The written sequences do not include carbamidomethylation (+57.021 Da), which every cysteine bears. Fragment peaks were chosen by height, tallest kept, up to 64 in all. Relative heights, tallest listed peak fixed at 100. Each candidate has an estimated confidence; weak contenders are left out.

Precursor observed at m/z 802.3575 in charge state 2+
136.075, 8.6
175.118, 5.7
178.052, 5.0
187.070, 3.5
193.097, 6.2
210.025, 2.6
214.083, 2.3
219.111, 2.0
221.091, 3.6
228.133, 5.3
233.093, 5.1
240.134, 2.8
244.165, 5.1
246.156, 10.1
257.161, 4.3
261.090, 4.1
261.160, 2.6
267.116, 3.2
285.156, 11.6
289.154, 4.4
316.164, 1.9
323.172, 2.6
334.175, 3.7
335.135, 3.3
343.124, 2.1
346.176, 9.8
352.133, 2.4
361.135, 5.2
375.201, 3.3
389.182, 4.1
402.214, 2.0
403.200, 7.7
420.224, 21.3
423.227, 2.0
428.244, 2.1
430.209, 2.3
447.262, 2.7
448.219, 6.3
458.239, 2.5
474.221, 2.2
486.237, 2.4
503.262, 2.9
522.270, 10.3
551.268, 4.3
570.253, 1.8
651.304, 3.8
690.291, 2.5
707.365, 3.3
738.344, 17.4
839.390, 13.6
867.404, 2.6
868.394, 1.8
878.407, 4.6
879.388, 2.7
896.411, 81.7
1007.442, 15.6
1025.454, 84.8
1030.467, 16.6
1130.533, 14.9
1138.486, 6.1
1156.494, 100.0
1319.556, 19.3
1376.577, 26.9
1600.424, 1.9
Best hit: GGLGYMEGTSEFEAR - near certain, 99%
Precursor mass error: +1.3 ppm | Bond coverage: 12 of 14 | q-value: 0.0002 | Protein: Tyrosine-protein kinase BAZ1B (Baz1b, Q9Z277) | Taxon: Mus musculus | Measured neutral mass: 1602.700 Da | Order not shown by the fragments: G1-L3
Peaks accounted for:
136.075: Y immonium
175.118: y1
187.070: int. EG
193.097: int. GY-28
221.091: int. GY
228.133: b3
246.156: y2
257.161: a4
261.090: int. ME
285.156: b4
334.175: int. LGY
352.133: int. GYM
375.201: y3
420.224: a5
430.209: b5-18
448.219: b5
522.270: y4
651.304: y5
690.291: b7-18
738.344: y6
839.390: y7
878.407: y8-18
879.388: y8-17
896.411: y8
1007.442: y9-18
1025.454: y9
1138.486: y10-18
1156.494: y10
1319.556: y11
1376.577: y12

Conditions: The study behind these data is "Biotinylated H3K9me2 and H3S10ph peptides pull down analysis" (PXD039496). Source organism: Mus musculus. Recorded for this sample: strain: EGFP-SSC cell line; material: spermatogonial stem cell lysate; treatment: H3K9me2 peptide bait; time: 48 h differentiation co-culture; extract: biotin-streptavidin peptide pull-down, on-bead digest. Enzyme used for proteolysis: trypsin. The instrument was Orbitrap Fusion Lumos. Fragment peaks have been charge-reduced to 1+ wherever their charge could be determined.